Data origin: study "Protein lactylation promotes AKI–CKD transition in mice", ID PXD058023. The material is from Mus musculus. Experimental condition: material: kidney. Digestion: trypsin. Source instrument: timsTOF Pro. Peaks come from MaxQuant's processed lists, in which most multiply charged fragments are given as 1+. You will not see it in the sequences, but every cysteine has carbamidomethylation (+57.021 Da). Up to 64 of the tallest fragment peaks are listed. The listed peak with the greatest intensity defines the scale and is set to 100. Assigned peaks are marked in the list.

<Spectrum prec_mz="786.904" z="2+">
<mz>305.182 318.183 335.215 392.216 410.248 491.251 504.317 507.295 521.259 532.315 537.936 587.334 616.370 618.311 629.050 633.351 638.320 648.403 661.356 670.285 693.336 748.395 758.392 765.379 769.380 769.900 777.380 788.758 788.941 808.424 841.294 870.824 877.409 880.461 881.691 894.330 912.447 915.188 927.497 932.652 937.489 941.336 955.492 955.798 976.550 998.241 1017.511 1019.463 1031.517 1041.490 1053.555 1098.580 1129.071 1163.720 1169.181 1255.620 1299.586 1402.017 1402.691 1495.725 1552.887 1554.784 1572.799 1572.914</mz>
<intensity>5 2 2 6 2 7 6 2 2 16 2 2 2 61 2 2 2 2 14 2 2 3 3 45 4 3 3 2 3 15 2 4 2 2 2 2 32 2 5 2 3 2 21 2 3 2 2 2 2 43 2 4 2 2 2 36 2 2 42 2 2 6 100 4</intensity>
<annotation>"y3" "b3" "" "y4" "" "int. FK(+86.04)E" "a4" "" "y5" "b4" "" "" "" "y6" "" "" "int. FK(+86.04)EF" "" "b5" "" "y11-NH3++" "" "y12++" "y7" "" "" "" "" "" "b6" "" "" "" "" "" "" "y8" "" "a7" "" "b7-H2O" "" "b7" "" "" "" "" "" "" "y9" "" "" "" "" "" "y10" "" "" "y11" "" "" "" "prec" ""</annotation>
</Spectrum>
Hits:
1) GLFK(+86.04)EFFPESGTK [high, 90%]
Molecular formula: C75H109N15O22
Calculated mass: 1571.7872 Da
Matched intensity: 83%
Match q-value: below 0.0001
Protein: Tyrosine--tRNA ligase, mitochondrial (Yars2, Q8BYL4)
Residues: 40-52
Measured neutral mass: 1571.793 Da